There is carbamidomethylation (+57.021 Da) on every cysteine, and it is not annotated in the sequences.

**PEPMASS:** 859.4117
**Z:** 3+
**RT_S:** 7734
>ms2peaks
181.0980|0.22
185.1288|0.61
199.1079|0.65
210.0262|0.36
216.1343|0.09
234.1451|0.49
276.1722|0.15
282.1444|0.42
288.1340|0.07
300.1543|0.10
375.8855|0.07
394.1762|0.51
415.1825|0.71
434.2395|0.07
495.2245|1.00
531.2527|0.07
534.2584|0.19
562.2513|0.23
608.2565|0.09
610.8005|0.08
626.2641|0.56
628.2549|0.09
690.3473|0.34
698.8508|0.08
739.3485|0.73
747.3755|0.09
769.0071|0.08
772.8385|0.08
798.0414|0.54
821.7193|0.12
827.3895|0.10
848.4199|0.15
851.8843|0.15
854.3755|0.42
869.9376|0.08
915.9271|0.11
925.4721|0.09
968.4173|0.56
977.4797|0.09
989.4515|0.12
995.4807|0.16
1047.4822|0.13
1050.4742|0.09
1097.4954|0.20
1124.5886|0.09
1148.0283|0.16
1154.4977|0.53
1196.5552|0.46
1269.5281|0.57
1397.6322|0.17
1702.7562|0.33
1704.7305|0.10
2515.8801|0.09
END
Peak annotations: 495.2245 y4+, 739.3485 y6+, 415.1825 int. PTTD, 199.1079 int. PT, 185.1288 b2+, 1269.5281 y10+, 968.4173 y8+, 626.2641 y5+, 798.0414 y20+++, 1154.4977 y9+, 394.1762 y3+, 234.1451 y2+, 1196.5552 y20++, 854.3755 y7+, 282.1444 int. PTT-H2O, 690.3473 int. PTTDFK, 1702.7562 y14+, 562.2513 int. PTTDF, 181.0980 int. PT-H2O, 1097.4954 y18++, 1397.6322 y11+, 1148.0283 y19++, 851.8843 y14++, 276.1722 int. FK, 821.7193 y21+++, 915.9271 y15++, 300.1543 int. PTT, 216.1343 y2-H2O+, 608.2565 y5-H2O+, 434.2395 int. FKGT
Candidates, best first: {"LAPTTDFKGTFKDWNDLMTCSK": "high"}
PTMs: only the fixed ones | Molecular formula: C114H174N28O36S2 | Error: +1.8 ppm | Intensity explained: 82% | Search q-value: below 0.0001 | Source protein: Small ribosomal subunit protein mS41 (LtaPh_3306500, A0A640KQY2) | Residues: 67-88

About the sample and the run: The study's record names Leishmania tarentolae and Trypanosoma cruzi cruzi. Enzyme: trypsin. Instrument for these spectra: Q Exactive.